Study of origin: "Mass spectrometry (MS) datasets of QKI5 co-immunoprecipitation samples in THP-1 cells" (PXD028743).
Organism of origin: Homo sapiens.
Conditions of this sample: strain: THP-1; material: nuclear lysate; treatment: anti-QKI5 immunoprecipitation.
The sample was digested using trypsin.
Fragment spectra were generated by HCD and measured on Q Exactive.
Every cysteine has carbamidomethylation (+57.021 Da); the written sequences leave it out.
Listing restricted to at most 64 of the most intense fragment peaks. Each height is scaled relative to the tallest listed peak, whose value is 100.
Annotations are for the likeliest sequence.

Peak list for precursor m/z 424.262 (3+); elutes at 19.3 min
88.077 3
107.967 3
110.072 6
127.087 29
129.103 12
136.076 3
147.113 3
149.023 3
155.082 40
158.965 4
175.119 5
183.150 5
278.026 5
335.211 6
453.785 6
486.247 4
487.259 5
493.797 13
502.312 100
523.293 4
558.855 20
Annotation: y1 (175.12); y8 2+ (453.79); y9 2+ (502.31); y9 3+ (335.21); y10 2+ (558.86); b2 (155.08); y9-NH3 2+ (493.80); a2 (127.09)
Matches:
1) GPLPVKRGPPPR (prob. 90%)
Intensity explained: 79% | Stretches of unproven order: G1-P2, V5-P11